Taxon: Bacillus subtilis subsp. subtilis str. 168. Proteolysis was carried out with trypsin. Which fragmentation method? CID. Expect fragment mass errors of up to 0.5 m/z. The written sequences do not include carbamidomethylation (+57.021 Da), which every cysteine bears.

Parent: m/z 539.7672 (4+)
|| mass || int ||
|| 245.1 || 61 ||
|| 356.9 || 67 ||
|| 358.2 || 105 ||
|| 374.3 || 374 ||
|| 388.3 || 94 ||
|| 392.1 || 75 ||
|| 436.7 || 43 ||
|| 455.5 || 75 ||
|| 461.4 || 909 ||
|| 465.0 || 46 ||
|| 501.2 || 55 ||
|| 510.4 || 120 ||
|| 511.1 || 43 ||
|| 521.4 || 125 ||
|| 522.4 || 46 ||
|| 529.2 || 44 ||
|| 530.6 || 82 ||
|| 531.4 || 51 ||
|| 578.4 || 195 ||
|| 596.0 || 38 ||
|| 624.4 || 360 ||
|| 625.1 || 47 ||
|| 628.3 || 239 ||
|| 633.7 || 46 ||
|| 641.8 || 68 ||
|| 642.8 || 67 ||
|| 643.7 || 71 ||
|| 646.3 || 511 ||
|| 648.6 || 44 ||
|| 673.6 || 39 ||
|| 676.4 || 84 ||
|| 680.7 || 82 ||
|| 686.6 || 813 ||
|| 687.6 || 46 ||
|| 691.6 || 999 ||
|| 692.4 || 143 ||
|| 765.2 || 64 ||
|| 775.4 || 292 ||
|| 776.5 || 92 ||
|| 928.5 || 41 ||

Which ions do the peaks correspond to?
356.9 = y5^2+, 928.5 = y7 +TD, 521.4 = y8^2+ +I, 578.4 = y9^2+ +N, 691.6 = y11^2+ +PE, 461.4 = y11^3+, 765.2 = y12^2+ +F, 510.4 = y12^3+, 624.4 = y15^3+ +RGE, 686.6 = y16^3+ +W, 628.3 = b5, 775.4 = b6 +F, 388.3 = b6^2+, 436.7 = b7^2+ +P, 501.2 = b8^2+ +E, 776.5 = b6 iso1

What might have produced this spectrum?
VWRGEFPENITDHEWLK
Confidence: near certain, 99%
Competing matches: none

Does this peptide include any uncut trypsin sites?
The sequence shows 1: after R3.

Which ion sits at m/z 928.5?
m/z 928.5 corresponds to y7, i.e. the last 7 residues (TDHEWLK), charge 1+.

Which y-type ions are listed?
y5, y7, y8, y9, y11, y12, y15 and y16.